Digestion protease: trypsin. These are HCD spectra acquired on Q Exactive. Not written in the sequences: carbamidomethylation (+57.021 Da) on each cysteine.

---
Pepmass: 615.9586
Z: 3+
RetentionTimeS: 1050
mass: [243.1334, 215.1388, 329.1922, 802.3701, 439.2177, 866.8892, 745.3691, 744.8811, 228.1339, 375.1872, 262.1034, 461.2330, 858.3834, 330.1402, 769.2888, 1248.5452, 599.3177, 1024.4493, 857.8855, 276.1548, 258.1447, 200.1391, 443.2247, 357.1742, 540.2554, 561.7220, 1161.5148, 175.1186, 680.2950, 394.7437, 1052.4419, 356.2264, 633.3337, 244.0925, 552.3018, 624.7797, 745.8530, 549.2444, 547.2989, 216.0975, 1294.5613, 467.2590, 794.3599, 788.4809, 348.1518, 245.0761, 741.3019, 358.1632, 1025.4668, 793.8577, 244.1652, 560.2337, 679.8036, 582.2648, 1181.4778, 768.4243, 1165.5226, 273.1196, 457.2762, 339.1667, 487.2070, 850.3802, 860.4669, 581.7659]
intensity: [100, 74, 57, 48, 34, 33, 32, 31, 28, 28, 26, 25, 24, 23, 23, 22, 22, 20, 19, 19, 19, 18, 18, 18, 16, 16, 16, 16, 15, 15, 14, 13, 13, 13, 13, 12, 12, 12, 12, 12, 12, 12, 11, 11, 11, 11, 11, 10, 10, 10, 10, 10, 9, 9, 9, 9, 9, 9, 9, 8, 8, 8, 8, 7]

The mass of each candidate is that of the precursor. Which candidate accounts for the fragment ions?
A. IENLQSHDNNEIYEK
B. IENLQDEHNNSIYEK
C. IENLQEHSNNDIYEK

(A)

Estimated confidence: confident, 99%
Identified fragments:
b2: 243.1334
a2: 215.1388
y13 2+: 802.3701
y3: 439.2177
y14 2+: 866.8892
int(NL): 228.1339
y14-NH3 2+: 858.3834
y10: 1248.5452
y8: 1024.4493
y14-H2O 2+: 857.8855
y2: 276.1548
y2-H2O: 258.1447
int(NL-CO): 200.1391
int(NLQS): 443.2247
b3: 357.1742
y9: 1161.5148
y11-NH3 2+: 680.2950
int(EN): 244.0925
y4: 552.3018
y10 2+: 624.7797
int(QS): 216.0975
b11: 1294.5613
y13-NH3 2+ isotope: 794.3599
y13-NH3 2+: 793.8577
y11-H2O 2+: 679.8036
b10: 1165.5226
b3-H2O: 339.1667
b14 2+: 850.3802